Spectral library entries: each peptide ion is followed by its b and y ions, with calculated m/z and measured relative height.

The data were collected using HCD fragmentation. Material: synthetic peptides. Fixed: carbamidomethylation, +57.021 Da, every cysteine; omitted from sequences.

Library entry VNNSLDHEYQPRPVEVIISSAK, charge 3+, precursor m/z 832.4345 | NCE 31
147.113 63 y1
214.119 67 b2
218.150 50 y2
305.182 47 y3
328.162 20 b3
392.214 67 y4
415.194 20 b4
505.298 30 y5
528.278 7 b5
643.305 10 b6
648.388 33 y12++
712.417 13 y13++
727.345 10 b12++
780.363 17 b7
858.470 53 y15++
889.926 63 b15++
909.406 20 b8
926.999 100 y16++
939.461 77 b16++
984.513 97 y17++
996.003 90 b17++
1041.055 57 y18++
1042.614 20 y10
1052.545 30 b18++
1072.469 10 b9
1084.571 40 y19++
1096.061 7 b19++
1139.577 7 b20++
1141.592 40 y20++
1175.095 7 b21++
1198.614 10 y21++
1200.528 17 b10
1295.768 10 y12

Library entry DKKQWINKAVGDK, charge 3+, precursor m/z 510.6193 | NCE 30
147.113 44 y1
244.129 22 b2
262.140 9 y2
309.184 9 y6++
319.161 34 y3
343.685 3 b5++
366.206 9 y7++
372.224 12 b3
400.227 12 b6++
418.230 38 y4
422.748 9 y8++
457.248 6 b7++
489.267 69 y5
500.283 12 b4
515.788 16 y9++
521.296 25 b8++
556.814 16 b9++
579.817 19 y10++
606.348 16 b10++
617.362 28 y6
634.859 12 b11++
643.864 100 y11++
686.362 12 b5
692.373 38 b12++
731.405 56 y7
799.446 9 b6
844.489 6 y8
913.489 6 b7
1030.568 9 y9

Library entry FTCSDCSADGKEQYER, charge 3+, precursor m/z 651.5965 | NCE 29
175.119 7 y1
249.123 17 b2
304.162 2 y2
455.225 9 y7++
467.225 2 y3
512.738 2 y8++
591.773 5 y10++
595.283 7 y4
671.788 22 y11++
724.326 10 y5
729.302 23 y12++
772.818 53 y13++
852.421 3 y6
852.833 100 y14++
903.357 26 y15++
909.442 14 y7
1024.469 8 y8
1095.506 4 y9
1182.539 6 y10
1342.569 1 y11
1544.628 1 y13

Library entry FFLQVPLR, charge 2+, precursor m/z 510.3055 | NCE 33
175.119 8 y1
295.144 35 b2
385.256 29 y3
408.228 5 b3
484.324 37 y4
612.383 61 y5
725.467 100 y6
872.535 18 y7

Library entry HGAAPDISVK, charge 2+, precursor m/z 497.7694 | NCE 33
147.113 73 y1
195.088 60 b2
217.611 2 b5++
246.181 33 y2
266.125 35 b3
275.124 4 b6++
331.666 3 b7++
333.213 45 y3
337.162 66 b4
375.182 10 b8++
446.297 50 y4
549.242 100 b6
561.324 2 y5
658.377 44 y6
662.326 33 b7
729.414 22 y7
749.358 51 b8
800.451 26 y8
848.426 13 b9
857.473 89 y9

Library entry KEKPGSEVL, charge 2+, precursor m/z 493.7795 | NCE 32
132.102 48 y1
231.170 31 y2
258.145 9 b2
360.213 1 y3
378.698 54 b7++
386.240 20 b3
428.232 45 b8++
483.293 2 b4
540.314 5 b5
601.319 38 y6
627.346 8 b6
729.414 25 y7
756.389 100 b7
855.457 41 b8
858.457 23 y8

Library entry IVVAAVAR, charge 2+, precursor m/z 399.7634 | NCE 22
213.160 42 b2
293.687 7 y6++
312.228 5 b3
345.224 3 y3
383.265 1 b4
416.262 13 y4
487.299 30 y5
586.367 100 y6
685.436 8 y7